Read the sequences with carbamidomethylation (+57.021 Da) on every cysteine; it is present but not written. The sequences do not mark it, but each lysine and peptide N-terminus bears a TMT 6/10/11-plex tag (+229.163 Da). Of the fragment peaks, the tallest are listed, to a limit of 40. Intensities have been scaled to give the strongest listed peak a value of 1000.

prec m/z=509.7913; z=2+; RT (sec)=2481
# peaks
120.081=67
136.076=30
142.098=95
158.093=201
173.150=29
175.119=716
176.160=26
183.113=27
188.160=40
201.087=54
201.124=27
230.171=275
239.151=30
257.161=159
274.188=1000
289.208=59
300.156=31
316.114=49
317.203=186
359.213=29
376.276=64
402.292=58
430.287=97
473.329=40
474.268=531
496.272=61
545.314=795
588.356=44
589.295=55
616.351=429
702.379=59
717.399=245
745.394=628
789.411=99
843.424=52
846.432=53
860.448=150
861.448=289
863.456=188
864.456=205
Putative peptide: SIDAEVR - very strong, 99%
Mods: only the fixed ones
Chemical formula: C40[13C]4H76N11[15N]O15
Monoisotopic mass: 1017.5658 Da
Precursor mass error: +2.2 ppm
Bond coverage: 6 of 6
Protein match: Plakophilin-4 (Pkp4, Q68FH0)
Neutral mass: 1017.568 Da
Order not fixed by the main ion series: none
Fragment matches: y(2) at 274.188, b(3) at 545.314, y(1) at 175.119, b(5) at 745.394, y(4) at 474.268, b(4) at 616.351, cleaved tag at 230.171, a(5) at 717.399, y(1)-NH3 at 158.093, b(1) at 317.203, y(2)-NH3 at 257.161, b(2) at 430.287, a(1) at 289.208, y(6) at 702.379, a(2) at 402.292, y(5) at 589.295, internal AE at 201.087, internal DAE at 316.114, a(4) at 588.356, internal IDA at 300.156

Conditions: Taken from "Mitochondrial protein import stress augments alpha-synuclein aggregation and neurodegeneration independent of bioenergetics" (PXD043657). The sample under study is from Mus musculus. The sample: material: spinal cord, Triton X-100 insoluble fraction; extract: 0.5% Triton X-100 insoluble fraction. Digestion protease: trypsin. Spectrometer: Orbitrap Fusion Lumos.